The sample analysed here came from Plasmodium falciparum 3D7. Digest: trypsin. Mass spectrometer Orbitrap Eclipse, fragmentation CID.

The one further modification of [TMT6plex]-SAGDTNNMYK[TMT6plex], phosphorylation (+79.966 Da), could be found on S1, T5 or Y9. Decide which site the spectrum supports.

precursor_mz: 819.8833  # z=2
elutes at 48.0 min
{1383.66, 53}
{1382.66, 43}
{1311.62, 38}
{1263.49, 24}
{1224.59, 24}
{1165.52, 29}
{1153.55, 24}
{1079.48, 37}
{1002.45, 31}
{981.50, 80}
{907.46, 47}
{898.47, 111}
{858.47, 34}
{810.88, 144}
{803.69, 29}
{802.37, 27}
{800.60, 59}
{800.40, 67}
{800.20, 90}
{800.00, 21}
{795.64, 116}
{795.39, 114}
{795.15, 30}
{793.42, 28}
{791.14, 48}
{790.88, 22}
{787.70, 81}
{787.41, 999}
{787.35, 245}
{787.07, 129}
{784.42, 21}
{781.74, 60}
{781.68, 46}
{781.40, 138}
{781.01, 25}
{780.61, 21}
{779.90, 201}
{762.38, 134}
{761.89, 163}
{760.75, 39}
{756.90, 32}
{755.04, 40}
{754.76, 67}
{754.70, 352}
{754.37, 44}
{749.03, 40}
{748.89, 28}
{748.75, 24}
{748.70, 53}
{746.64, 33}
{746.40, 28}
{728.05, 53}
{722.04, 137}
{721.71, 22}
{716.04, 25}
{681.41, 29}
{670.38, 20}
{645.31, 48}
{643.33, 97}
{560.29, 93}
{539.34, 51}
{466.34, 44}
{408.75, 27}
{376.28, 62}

Evidence: b4 at 560.29 and y6 at 1079.48. Fits T5. Does not fit S1. The fragment evidence, y2 at 539.34, y4 at 784.42 and y5 at 898.47, agrees with T5 but not with Y9. The modification sits at T5, so the peptide is [TMT6plex]-SAGDT[Phospho]NNMYK[TMT6plex].

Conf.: 99%
Annotated peaks:
376.28 → y1
539.34 → y2
560.29 → b4
643.33 → b5-H3PO4
670.38 → y3
784.42 → y4
810.88 → parent-H2O^2+
898.47 → y5
981.50 → y6-H3PO4
1002.45 → b8-H3PO4
1079.48 → y6
1153.55 → y8-H3PO4
1165.52 → b9-H3PO4
1224.59 → y9-H3PO4
1263.49 → b9